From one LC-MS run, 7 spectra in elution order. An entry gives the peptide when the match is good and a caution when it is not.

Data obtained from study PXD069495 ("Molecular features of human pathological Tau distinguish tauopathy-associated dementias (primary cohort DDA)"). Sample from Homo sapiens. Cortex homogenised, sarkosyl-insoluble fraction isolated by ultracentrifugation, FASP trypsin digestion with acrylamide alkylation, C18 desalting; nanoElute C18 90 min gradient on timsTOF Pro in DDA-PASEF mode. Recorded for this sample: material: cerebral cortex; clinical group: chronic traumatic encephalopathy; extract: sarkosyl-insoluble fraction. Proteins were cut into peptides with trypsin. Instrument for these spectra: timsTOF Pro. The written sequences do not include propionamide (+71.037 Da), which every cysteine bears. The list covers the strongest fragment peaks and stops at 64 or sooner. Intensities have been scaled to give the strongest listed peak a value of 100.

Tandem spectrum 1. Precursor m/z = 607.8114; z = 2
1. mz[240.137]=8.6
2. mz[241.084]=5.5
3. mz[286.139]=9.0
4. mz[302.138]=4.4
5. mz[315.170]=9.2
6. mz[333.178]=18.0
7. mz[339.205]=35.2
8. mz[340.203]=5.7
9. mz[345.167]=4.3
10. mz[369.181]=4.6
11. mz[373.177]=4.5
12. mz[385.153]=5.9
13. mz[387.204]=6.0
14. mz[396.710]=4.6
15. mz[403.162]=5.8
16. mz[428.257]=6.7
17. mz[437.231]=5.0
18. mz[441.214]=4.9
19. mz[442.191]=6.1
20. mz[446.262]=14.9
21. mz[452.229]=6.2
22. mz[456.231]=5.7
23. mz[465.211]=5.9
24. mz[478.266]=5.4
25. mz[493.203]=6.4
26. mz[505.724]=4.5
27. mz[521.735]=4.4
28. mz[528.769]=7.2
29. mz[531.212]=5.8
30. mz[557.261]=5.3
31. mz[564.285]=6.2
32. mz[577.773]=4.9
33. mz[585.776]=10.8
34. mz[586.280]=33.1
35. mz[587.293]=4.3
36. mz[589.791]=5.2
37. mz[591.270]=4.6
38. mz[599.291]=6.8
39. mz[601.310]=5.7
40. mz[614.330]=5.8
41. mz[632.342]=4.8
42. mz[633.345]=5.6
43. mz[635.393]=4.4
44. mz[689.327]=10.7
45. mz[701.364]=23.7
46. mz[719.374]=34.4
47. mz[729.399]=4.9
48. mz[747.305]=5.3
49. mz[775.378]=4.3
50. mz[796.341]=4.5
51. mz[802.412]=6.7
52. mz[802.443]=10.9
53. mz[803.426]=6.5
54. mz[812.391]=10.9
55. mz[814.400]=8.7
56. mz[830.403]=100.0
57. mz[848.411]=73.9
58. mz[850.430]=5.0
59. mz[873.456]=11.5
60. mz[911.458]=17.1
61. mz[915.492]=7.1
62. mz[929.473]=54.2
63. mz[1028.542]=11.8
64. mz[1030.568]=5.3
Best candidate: not identified

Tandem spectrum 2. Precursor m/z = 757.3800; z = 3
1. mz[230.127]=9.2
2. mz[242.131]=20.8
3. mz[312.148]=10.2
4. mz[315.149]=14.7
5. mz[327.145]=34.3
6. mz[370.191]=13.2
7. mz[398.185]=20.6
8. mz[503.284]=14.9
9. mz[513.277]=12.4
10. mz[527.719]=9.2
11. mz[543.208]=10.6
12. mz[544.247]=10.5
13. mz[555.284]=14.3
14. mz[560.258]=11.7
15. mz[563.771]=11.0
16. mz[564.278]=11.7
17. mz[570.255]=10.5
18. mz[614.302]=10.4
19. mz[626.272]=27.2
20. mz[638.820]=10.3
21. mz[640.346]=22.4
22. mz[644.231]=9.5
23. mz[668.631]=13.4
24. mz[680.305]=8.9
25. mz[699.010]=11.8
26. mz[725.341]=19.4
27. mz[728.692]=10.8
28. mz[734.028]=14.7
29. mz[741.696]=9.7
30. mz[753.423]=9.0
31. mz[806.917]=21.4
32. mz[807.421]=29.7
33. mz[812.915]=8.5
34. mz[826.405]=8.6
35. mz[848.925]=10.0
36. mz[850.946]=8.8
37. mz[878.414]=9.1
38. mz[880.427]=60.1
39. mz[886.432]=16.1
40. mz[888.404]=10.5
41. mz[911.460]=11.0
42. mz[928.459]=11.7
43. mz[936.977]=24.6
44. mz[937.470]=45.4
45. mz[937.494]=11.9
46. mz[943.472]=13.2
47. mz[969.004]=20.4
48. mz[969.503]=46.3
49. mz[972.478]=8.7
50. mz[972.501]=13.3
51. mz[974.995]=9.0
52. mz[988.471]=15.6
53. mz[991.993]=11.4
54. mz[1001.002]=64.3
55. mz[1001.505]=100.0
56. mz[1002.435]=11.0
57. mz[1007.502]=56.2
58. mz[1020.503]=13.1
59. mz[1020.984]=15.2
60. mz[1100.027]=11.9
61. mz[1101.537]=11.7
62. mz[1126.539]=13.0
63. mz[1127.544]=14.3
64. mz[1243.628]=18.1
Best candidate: AWGAIMT[Formyl]EADKVSELHQEVK
Confidence in the match: very low, 10%
Next best: [Formyl]-AWGAIMTEADKVSELHQEVK - very low, 5%; AWGAIMTEADK[Formyl]VSELHQEVK - very low, 5%; none of these - moderate, 80%
Too few site-determining ions to place the modification firmly.
Ions assigned for the leading candidate:
1. mz[230.127]=9.2 <a2>
2. mz[242.131]=20.8 <?>
3. mz[312.148]=10.2 <?>
4. mz[315.149]=14.7 <b3>
5. mz[327.145]=34.3 <?>
6. mz[370.191]=13.2 <?>
7. mz[398.185]=20.6 <?>
8. mz[503.284]=14.9 <y4>
9. mz[513.277]=12.4 <?>
10. mz[527.719]=9.2 <?>
11. mz[543.208]=10.6 <?>
12. mz[544.247]=10.5 <?>
13. mz[555.284]=14.3 <?>
14. mz[560.258]=11.7 <?>
15. mz[563.771]=11.0 <?>
16. mz[564.278]=11.7 <?>
17. mz[570.255]=10.5 <?>
18. mz[614.302]=10.4 <?>
19. mz[626.272]=27.2 <?>
20. mz[638.820]=10.3 <?>
21. mz[640.346]=22.4 <y5>
22. mz[644.231]=9.5 <?>
23. mz[668.631]=13.4 <?>
24. mz[680.305]=8.9 <?>
25. mz[699.010]=11.8 <?>
26. mz[725.341]=19.4 <?>
27. mz[728.692]=10.8 <?>
28. mz[734.028]=14.7 <?>
29. mz[741.696]=9.7 <?>
30. mz[753.423]=9.0 <y6>
31. mz[806.917]=21.4 <?>
32. mz[807.421]=29.7 <?>
33. mz[812.915]=8.5 <?>
34. mz[826.405]=8.6 <?>
35. mz[848.925]=10.0 <?>
36. mz[850.946]=8.8 <?>
37. mz[878.414]=9.1 <?>
38. mz[880.427]=60.1 <?>
39. mz[886.432]=16.1 <y15++>
40. mz[888.404]=10.5 <b8>
41. mz[911.460]=11.0 <?>
42. mz[928.459]=11.7 <?>
43. mz[936.977]=24.6 <?>
44. mz[937.470]=45.4 <?>
45. mz[937.494]=11.9 <?>
46. mz[943.472]=13.2 <?>
47. mz[969.004]=20.4 <?>
48. mz[969.503]=46.3 <y8>
49. mz[972.478]=8.7 <?>
50. mz[972.501]=13.3 <?>
51. mz[974.995]=9.0 <?>
52. mz[988.471]=15.6 <?>
53. mz[991.993]=11.4 <?>
54. mz[1001.002]=64.3 <?>
55. mz[1001.505]=100.0 <?>
56. mz[1002.435]=11.0 <?>
57. mz[1007.502]=56.2 <?>
58. mz[1020.503]=13.1 <?>
59. mz[1020.984]=15.2 <?>
60. mz[1100.027]=11.9 <y19++>
61. mz[1101.537]=11.7 <?>
62. mz[1126.539]=13.0 <?>
63. mz[1127.544]=14.3 <?>
64. mz[1243.628]=18.1 <?>

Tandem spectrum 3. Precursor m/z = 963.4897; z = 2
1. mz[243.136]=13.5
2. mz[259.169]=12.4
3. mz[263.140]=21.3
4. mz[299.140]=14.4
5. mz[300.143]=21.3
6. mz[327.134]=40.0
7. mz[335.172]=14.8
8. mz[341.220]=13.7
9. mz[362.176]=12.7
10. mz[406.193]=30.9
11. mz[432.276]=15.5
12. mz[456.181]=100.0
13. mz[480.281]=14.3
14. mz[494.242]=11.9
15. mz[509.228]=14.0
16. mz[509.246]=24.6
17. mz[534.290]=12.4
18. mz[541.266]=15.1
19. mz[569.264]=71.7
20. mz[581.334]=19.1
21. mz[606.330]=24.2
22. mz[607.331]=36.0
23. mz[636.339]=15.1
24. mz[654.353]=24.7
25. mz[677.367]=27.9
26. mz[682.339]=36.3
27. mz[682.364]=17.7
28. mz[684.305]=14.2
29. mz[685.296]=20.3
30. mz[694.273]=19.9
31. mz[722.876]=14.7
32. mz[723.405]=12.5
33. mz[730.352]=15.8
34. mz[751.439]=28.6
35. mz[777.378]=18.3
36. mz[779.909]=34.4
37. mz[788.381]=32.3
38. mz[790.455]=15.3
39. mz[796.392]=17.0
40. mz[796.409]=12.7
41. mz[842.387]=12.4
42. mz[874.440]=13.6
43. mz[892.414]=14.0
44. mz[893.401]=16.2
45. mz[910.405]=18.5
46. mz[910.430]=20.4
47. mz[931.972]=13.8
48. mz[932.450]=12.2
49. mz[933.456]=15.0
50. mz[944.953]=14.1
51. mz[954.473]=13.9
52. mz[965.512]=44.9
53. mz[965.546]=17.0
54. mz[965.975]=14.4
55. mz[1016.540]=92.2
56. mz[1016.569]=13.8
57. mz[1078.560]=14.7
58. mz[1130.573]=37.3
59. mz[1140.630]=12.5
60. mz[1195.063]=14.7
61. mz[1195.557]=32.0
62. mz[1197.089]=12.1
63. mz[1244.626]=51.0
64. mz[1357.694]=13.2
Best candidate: YYEILNNPELACTLAK
Confidence in the match: very high, 99%
Ions assigned:
1. mz[243.136]=13.5 <int. EI>
2. mz[259.169]=12.4 <?>
3. mz[263.140]=21.3 <?>
4. mz[299.140]=14.4 <a2>
5. mz[300.143]=21.3 <?>
6. mz[327.134]=40.0 <b2>
7. mz[335.172]=14.8 <?>
8. mz[341.220]=13.7 <int. ILN>
9. mz[362.176]=12.7 <?>
10. mz[406.193]=30.9 <?>
11. mz[432.276]=15.5 <y4>
12. mz[456.181]=100.0 <b3>
13. mz[480.281]=14.3 <?>
14. mz[494.242]=11.9 <?>
15. mz[509.228]=14.0 <?>
16. mz[509.246]=24.6 <?>
17. mz[534.290]=12.4 <?>
18. mz[541.266]=15.1 <a4>
19. mz[569.264]=71.7 <b4>
20. mz[581.334]=19.1 <?>
21. mz[606.330]=24.2 <y5>
22. mz[607.331]=36.0 <?>
23. mz[636.339]=15.1 <?>
24. mz[654.353]=24.7 <a5>
25. mz[677.367]=27.9 <y6>
26. mz[682.339]=36.3 <b5>
27. mz[682.364]=17.7 <?>
28. mz[684.305]=14.2 <?>
29. mz[685.296]=20.3 <?>
30. mz[694.273]=19.9 <?>
31. mz[722.876]=14.7 <?>
32. mz[723.405]=12.5 <?>
33. mz[730.352]=15.8 <?>
34. mz[751.439]=28.6 <?>
35. mz[777.378]=18.3 <?>
36. mz[779.909]=34.4 <?>
37. mz[788.381]=32.3 <?>
38. mz[790.455]=15.3 <y7>
39. mz[796.392]=17.0 <b6>
40. mz[796.409]=12.7 <?>
41. mz[842.387]=12.4 <?>
42. mz[874.440]=13.6 <?>
43. mz[892.414]=14.0 <b7-H2O>
44. mz[893.401]=16.2 <b7-NH3>
45. mz[910.405]=18.5 <?>
46. mz[910.430]=20.4 <b7>
47. mz[931.972]=13.8 <?>
48. mz[932.450]=12.2 <?>
49. mz[933.456]=15.0 <?>
50. mz[944.953]=14.1 <?>
51. mz[954.473]=13.9 <parent-H2O++>
52. mz[965.512]=44.9 <?>
53. mz[965.546]=17.0 <?>
54. mz[965.975]=14.4 <?>
55. mz[1016.540]=92.2 <y9>
56. mz[1016.569]=13.8 <?>
57. mz[1078.560]=14.7 <?>
58. mz[1130.573]=37.3 <y10>
59. mz[1140.630]=12.5 <?>
60. mz[1195.063]=14.7 <?>
61. mz[1195.557]=32.0 <?>
62. mz[1197.089]=12.1 <?>
63. mz[1244.626]=51.0 <y11>
64. mz[1357.694]=13.2 <y12>

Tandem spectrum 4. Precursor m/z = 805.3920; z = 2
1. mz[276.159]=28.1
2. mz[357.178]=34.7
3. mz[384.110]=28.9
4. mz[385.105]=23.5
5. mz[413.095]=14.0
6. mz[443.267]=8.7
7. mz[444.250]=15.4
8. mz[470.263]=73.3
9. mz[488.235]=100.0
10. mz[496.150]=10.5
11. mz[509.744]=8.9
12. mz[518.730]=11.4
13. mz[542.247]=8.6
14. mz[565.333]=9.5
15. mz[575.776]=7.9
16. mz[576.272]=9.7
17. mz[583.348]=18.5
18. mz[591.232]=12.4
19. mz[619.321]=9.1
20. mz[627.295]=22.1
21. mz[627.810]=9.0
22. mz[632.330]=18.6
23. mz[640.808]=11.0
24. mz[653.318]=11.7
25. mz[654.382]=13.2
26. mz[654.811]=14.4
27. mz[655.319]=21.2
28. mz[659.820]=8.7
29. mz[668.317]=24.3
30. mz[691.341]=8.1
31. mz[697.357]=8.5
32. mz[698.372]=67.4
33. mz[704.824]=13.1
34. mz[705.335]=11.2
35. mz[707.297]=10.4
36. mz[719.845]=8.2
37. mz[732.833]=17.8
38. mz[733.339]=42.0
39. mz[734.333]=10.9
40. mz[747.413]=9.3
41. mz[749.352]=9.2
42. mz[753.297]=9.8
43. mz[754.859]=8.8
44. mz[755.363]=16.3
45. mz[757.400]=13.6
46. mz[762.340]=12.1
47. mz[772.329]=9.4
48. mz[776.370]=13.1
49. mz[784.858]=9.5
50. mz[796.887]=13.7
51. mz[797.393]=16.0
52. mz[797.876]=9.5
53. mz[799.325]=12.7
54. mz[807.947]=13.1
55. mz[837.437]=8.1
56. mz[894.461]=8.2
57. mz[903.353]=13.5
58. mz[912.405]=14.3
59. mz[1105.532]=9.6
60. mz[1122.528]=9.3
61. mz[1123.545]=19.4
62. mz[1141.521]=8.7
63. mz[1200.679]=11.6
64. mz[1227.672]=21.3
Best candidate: unassigned

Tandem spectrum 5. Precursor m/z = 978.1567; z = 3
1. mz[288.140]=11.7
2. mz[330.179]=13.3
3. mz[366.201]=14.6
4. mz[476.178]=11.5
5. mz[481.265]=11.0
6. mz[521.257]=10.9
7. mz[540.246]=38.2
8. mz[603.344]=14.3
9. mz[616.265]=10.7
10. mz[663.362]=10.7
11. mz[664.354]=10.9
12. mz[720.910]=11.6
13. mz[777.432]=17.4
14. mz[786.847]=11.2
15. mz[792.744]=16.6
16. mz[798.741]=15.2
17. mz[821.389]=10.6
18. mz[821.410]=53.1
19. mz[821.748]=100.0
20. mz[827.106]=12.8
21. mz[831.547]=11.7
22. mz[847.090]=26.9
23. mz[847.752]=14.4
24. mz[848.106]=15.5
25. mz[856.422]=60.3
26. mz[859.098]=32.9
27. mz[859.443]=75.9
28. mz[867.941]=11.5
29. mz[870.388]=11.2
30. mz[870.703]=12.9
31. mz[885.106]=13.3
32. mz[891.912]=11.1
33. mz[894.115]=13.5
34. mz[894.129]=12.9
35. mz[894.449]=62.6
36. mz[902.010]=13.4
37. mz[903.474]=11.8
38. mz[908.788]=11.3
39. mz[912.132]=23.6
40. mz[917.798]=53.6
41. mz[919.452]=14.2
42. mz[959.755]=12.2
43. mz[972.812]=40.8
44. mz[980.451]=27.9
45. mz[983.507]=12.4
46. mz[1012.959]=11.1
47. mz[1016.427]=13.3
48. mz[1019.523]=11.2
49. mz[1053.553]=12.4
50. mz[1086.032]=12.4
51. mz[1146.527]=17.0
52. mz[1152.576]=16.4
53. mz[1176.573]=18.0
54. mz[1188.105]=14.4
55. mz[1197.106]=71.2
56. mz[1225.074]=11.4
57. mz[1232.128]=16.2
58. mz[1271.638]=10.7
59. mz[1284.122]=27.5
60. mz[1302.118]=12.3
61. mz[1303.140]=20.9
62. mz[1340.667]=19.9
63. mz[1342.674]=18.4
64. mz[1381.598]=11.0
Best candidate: NSKPVHTTILNPHIHLMGDESACIAY
Confidence in the match: high, 85%
Next best: none of these - very low, 15%
Ions assigned:
1. mz[288.140]=11.7 <?>
2. mz[330.179]=13.3 <b3>
3. mz[366.201]=14.6 <y3>
4. mz[476.178]=11.5 <?>
5. mz[481.265]=11.0 <b9-NH3++>
6. mz[521.257]=10.9 <?>
7. mz[540.246]=38.2 <y4>
8. mz[603.344]=14.3 <b11++>
9. mz[616.265]=10.7 <?>
10. mz[663.362]=10.7 <b6>
11. mz[664.354]=10.9 <?>
12. mz[720.910]=11.6 <?>
13. mz[777.432]=17.4 <?>
14. mz[786.847]=11.2 <?>
15. mz[792.744]=16.6 <?>
16. mz[798.741]=15.2 <?>
17. mz[821.389]=10.6 <?>
18. mz[821.410]=53.1 <?>
19. mz[821.748]=100.0 <?>
20. mz[827.106]=12.8 <?>
21. mz[831.547]=11.7 <?>
22. mz[847.090]=26.9 <?>
23. mz[847.752]=14.4 <?>
24. mz[848.106]=15.5 <?>
25. mz[856.422]=60.3 <?>
26. mz[859.098]=32.9 <?>
27. mz[859.443]=75.9 <?>
28. mz[867.941]=11.5 <?>
29. mz[870.388]=11.2 <?>
30. mz[870.703]=12.9 <?>
31. mz[885.106]=13.3 <?>
32. mz[891.912]=11.1 <?>
33. mz[894.115]=13.5 <?>
34. mz[894.129]=12.9 <?>
35. mz[894.449]=62.6 <?>
36. mz[902.010]=13.4 <b16++>
37. mz[903.474]=11.8 <?>
38. mz[908.788]=11.3 <?>
39. mz[912.132]=23.6 <?>
40. mz[917.798]=53.6 <?>
41. mz[919.452]=14.2 <?>
42. mz[959.755]=12.2 <?>
43. mz[972.812]=40.8 <?>
44. mz[980.451]=27.9 <?>
45. mz[983.507]=12.4 <?>
46. mz[1012.959]=11.1 <?>
47. mz[1016.427]=13.3 <?>
48. mz[1019.523]=11.2 <?>
49. mz[1053.553]=12.4 <b19++>
50. mz[1086.032]=12.4 <?>
51. mz[1146.527]=17.0 <?>
52. mz[1152.576]=16.4 <b21-H2O++>
53. mz[1176.573]=18.0 <?>
54. mz[1188.105]=14.4 <b22-H2O++>
55. mz[1197.106]=71.2 <b22++>
56. mz[1225.074]=11.4 <?>
57. mz[1232.128]=16.2 <?>
58. mz[1271.638]=10.7 <?>
59. mz[1284.122]=27.5 <b23++>
60. mz[1302.118]=12.3 <y23++>
61. mz[1303.140]=20.9 <?>
62. mz[1340.667]=19.9 <b24++>
63. mz[1342.674]=18.4 <?>
64. mz[1381.598]=11.0 <?>

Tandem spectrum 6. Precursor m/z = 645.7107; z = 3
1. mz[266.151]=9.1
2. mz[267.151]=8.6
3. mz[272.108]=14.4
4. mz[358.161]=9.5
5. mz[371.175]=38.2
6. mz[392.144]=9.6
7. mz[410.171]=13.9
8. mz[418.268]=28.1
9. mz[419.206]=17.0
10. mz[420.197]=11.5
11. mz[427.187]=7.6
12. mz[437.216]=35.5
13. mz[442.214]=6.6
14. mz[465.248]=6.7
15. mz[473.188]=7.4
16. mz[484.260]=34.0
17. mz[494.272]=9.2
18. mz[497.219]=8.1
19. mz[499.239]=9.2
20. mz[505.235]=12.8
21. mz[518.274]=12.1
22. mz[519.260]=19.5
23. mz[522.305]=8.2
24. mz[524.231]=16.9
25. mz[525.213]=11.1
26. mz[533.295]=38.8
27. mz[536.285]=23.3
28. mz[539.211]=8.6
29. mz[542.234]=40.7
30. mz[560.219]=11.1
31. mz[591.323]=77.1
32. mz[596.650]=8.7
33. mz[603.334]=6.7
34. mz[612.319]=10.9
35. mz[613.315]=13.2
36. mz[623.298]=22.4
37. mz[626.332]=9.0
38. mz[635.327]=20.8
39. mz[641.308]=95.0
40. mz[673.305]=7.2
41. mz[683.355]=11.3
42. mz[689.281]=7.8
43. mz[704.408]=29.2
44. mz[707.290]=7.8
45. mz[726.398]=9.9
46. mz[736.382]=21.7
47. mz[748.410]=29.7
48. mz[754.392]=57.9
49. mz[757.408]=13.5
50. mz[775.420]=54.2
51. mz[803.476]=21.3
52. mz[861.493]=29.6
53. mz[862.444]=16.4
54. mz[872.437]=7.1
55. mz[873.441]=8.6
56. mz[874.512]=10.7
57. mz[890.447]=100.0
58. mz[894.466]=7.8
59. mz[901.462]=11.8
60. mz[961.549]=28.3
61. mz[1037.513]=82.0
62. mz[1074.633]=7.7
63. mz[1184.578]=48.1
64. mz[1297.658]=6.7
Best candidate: LGHVNNILISAVLPTAFR
Confidence in the match: very high, 99%
Ions assigned:
1. mz[266.151]=9.1 <?>
2. mz[267.151]=8.6 <?>
3. mz[272.108]=14.4 <?>
4. mz[358.161]=9.5 <?>
5. mz[371.175]=38.2 <?>
6. mz[392.144]=9.6 <?>
7. mz[410.171]=13.9 <?>
8. mz[418.268]=28.1 <?>
9. mz[419.206]=17.0 <?>
10. mz[420.197]=11.5 <?>
11. mz[427.187]=7.6 <?>
12. mz[437.216]=35.5 <?>
13. mz[442.214]=6.6 <?>
14. mz[465.248]=6.7 <?>
15. mz[473.188]=7.4 <?>
16. mz[484.260]=34.0 <?>
17. mz[494.272]=9.2 <y4>
18. mz[497.219]=8.1 <?>
19. mz[499.239]=9.2 <?>
20. mz[505.235]=12.8 <?>
21. mz[518.274]=12.1 <?>
22. mz[519.260]=19.5 <?>
23. mz[522.305]=8.2 <b10-H2O++>
24. mz[524.231]=16.9 <?>
25. mz[525.213]=11.1 <?>
26. mz[533.295]=38.8 <?>
27. mz[536.285]=23.3 <?>
28. mz[539.211]=8.6 <?>
29. mz[542.234]=40.7 <?>
30. mz[560.219]=11.1 <?>
31. mz[591.323]=77.1 <y5>
32. mz[596.650]=8.7 <?>
33. mz[603.334]=6.7 <?>
34. mz[612.319]=10.9 <?>
35. mz[613.315]=13.2 <?>
36. mz[623.298]=22.4 <?>
37. mz[626.332]=9.0 <?>
38. mz[635.327]=20.8 <b6>
39. mz[641.308]=95.0 <?>
40. mz[673.305]=7.2 <?>
41. mz[683.355]=11.3 <?>
42. mz[689.281]=7.8 <?>
43. mz[704.408]=29.2 <y6>
44. mz[707.290]=7.8 <?>
45. mz[726.398]=9.9 <?>
46. mz[736.382]=21.7 <?>
47. mz[748.410]=29.7 <b7>
48. mz[754.392]=57.9 <?>
49. mz[757.408]=13.5 <?>
50. mz[775.420]=54.2 <?>
51. mz[803.476]=21.3 <y7>
52. mz[861.493]=29.6 <b8>
53. mz[862.444]=16.4 <?>
54. mz[872.437]=7.1 <?>
55. mz[873.441]=8.6 <?>
56. mz[874.512]=10.7 <y8>
57. mz[890.447]=100.0 <?>
58. mz[894.466]=7.8 <?>
59. mz[901.462]=11.8 <?>
60. mz[961.549]=28.3 <y9>
61. mz[1037.513]=82.0 <?>
62. mz[1074.633]=7.7 <y10>
63. mz[1184.578]=48.1 <?>
64. mz[1297.658]=6.7 <?>

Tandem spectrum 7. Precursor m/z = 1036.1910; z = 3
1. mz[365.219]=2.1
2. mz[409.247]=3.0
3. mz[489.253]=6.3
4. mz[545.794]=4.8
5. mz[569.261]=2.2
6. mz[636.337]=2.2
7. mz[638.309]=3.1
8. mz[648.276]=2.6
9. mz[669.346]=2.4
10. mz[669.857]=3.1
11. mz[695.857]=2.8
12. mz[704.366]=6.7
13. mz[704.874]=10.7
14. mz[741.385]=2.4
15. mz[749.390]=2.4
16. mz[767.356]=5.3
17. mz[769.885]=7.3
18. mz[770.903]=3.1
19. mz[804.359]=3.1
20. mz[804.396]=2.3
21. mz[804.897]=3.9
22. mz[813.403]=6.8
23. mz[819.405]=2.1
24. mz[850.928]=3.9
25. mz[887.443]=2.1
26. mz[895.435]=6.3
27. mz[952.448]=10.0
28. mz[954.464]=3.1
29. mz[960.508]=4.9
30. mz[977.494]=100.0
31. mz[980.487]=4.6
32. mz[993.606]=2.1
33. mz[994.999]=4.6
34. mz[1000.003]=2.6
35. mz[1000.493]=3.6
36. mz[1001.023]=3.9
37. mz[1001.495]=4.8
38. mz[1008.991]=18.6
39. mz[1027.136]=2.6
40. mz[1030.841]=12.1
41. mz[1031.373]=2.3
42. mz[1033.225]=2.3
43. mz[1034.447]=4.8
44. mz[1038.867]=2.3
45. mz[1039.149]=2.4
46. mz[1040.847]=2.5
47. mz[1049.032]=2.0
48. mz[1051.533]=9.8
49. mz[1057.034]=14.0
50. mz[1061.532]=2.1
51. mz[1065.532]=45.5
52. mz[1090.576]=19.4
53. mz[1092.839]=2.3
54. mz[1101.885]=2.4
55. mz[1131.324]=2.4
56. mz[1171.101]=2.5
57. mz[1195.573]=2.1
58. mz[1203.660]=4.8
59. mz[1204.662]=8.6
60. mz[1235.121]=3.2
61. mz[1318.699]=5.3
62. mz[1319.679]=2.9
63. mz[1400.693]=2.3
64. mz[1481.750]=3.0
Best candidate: PSSPVLHELTFQAMSYDLLPIENDVYK
Confidence in the match: high, 90%
Ions assigned:
1. mz[365.219]=2.1 <?>
2. mz[409.247]=3.0 <y3>
3. mz[489.253]=6.3 <y8++>
4. mz[545.794]=4.8 <y9++>
5. mz[569.261]=2.2 <?>
6. mz[636.337]=2.2 <?>
7. mz[638.309]=3.1 <y5>
8. mz[648.276]=2.6 <?>
9. mz[669.346]=2.4 <?>
10. mz[669.857]=3.1 <?>
11. mz[695.857]=2.8 <b13-NH3++>
12. mz[704.366]=6.7 <b13++>
13. mz[704.874]=10.7 <b13++ M+1>
14. mz[741.385]=2.4 <y12++>
15. mz[749.390]=2.4 <?>
16. mz[767.356]=5.3 <y6>
17. mz[769.885]=7.3 <b14++>
18. mz[770.903]=3.1 <?>
19. mz[804.359]=3.1 <?>
20. mz[804.396]=2.3 <b15-H2O++>
21. mz[804.897]=3.9 <b15-NH3++>
22. mz[813.403]=6.8 <b15++>
23. mz[819.405]=2.1 <?>
24. mz[850.928]=3.9 <?>
25. mz[887.443]=2.1 <?>
26. mz[895.435]=6.3 <?>
27. mz[952.448]=10.0 <b17++>
28. mz[954.464]=3.1 <?>
29. mz[960.508]=4.9 <b9>
30. mz[977.494]=100.0 <y8>
31. mz[980.487]=4.6 <?>
32. mz[993.606]=2.1 <?>
33. mz[994.999]=4.6 <?>
34. mz[1000.003]=2.6 <?>
35. mz[1000.493]=3.6 <?>
36. mz[1001.023]=3.9 <?>
37. mz[1001.495]=4.8 <?>
38. mz[1008.991]=18.6 <b18++>
39. mz[1027.136]=2.6 <?>
40. mz[1030.841]=12.1 <?>
41. mz[1031.373]=2.3 <?>
42. mz[1033.225]=2.3 <?>
43. mz[1034.447]=4.8 <?>
44. mz[1038.867]=2.3 <?>
45. mz[1039.149]=2.4 <?>
46. mz[1040.847]=2.5 <?>
47. mz[1049.032]=2.0 <?>
48. mz[1051.533]=9.8 <?>
49. mz[1057.034]=14.0 <?>
50. mz[1061.532]=2.1 <?>
51. mz[1065.532]=45.5 <b19++>
52. mz[1090.576]=19.4 <y9>
53. mz[1092.839]=2.3 <?>
54. mz[1101.885]=2.4 <?>
55. mz[1131.324]=2.4 <?>
56. mz[1171.101]=2.5 <?>
57. mz[1195.573]=2.1 <?>
58. mz[1203.660]=4.8 <y10>
59. mz[1204.662]=8.6 <?>
60. mz[1235.121]=3.2 <b22++>
61. mz[1318.699]=5.3 <y11>
62. mz[1319.679]=2.9 <?>
63. mz[1400.693]=2.3 <?>
64. mz[1481.750]=3.0 <y12>